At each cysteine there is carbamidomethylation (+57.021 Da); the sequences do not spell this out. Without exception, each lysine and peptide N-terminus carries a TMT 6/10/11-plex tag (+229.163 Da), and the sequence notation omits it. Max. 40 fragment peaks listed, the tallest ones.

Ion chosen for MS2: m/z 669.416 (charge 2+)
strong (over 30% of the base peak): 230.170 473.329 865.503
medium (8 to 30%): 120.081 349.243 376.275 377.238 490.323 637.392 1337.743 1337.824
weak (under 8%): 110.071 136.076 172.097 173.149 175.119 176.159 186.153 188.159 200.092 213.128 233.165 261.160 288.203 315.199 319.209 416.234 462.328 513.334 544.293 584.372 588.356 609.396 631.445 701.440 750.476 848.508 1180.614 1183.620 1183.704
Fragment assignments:
376.275 y1 +K
473.329 y2 +P
588.356 y3 +D
701.440 y4 +I
848.508 y5 +F
377.238 b1 +F
490.323 b2 +I
637.392 b3 +F
750.476 b4 +I
865.503 b5 +D
349.243 a1
462.328 a2
609.396 a3
1337.824 prec
233.165 internal IF-CO
261.160 internal IF
120.081 immonium F
230.170 cleaved tag
Candidates, best first: {"FIFIDPK": "99%"}
Modifications: only the fixed ones; Molecular formula: C61[13C]8H106N10[15N]2O14; Monoisotopic mass: 1336.8161 Da; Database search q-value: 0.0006; Species: Homo sapiens; Precursor neutral mass: 1336.817 Da; Order taken from the database: none

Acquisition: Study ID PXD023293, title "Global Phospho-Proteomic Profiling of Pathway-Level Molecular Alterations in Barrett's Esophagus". Species sampled: Homo sapiens. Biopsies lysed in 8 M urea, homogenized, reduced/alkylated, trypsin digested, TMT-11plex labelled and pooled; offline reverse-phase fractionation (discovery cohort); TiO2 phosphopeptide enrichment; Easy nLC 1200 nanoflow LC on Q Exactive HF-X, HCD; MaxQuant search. Experimental condition: material: esophageal biopsy; multiplexed: Barrett's esophagus, paired adjacent normal and non-Barrett's control biopsies. The digesting enzyme was trypsin. MS used: Q Exactive HF-X. Peaks come from MaxQuant's processed lists, in which most multiply charged fragments are given as 1+.